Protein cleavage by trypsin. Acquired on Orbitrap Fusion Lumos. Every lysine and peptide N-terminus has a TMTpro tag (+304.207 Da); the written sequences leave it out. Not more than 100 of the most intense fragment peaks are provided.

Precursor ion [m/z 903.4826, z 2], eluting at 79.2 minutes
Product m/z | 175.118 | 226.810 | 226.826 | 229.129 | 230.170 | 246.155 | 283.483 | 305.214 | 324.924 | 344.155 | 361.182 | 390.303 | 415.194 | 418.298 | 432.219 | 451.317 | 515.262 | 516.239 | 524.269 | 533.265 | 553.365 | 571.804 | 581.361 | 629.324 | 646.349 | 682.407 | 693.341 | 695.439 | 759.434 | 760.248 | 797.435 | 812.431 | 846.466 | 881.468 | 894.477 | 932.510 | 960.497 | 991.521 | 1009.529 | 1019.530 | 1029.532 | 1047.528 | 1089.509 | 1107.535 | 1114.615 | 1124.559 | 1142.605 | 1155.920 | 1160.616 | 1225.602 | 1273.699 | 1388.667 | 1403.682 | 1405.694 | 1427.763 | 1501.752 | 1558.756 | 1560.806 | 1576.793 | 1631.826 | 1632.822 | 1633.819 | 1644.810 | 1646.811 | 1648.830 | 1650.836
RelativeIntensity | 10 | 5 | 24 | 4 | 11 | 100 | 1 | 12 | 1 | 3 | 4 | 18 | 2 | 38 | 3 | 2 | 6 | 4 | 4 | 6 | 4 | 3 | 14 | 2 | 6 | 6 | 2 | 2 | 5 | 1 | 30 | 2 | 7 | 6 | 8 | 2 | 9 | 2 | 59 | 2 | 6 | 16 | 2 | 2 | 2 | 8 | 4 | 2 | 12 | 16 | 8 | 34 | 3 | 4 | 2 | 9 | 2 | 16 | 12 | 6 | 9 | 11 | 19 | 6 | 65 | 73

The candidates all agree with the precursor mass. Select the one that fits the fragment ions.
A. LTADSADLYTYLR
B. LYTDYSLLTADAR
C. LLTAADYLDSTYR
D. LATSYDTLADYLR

B, peptide LYTDYSLLTADAR. Matched b and y ion counts: 4 for A, 21 for B, 4 for C and 4 for D.

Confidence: 0.99
Annotation:
246.155 → y2
1009.529 → y9
418.298 → b1
1388.667 → y12
797.435 → b4
390.303 → a1
1560.806 → b11
1225.602 → y11
1047.528 → b6
581.361 → b2
1160.616 → b7
305.214 → intact tag
175.118 → y1
960.497 → b5
1124.559 → y10
1273.699 → b8
894.477 → p-H2O^2
846.466 → y8
682.407 → b3
533.265 → y5
646.349 → y6
759.434 → y7
229.129 → y2-NH3
361.182 → y3
553.365 → a2
1142.605 → b7-H2O
516.239 → y5-NH3
432.219 → y4
344.155 → y3-NH3
415.194 → y4-NH3
991.521 → y9-H2O
629.324 → y6-NH3
1427.763 → b10-H2O
1019.530 → a6
1107.535 → y10-NH3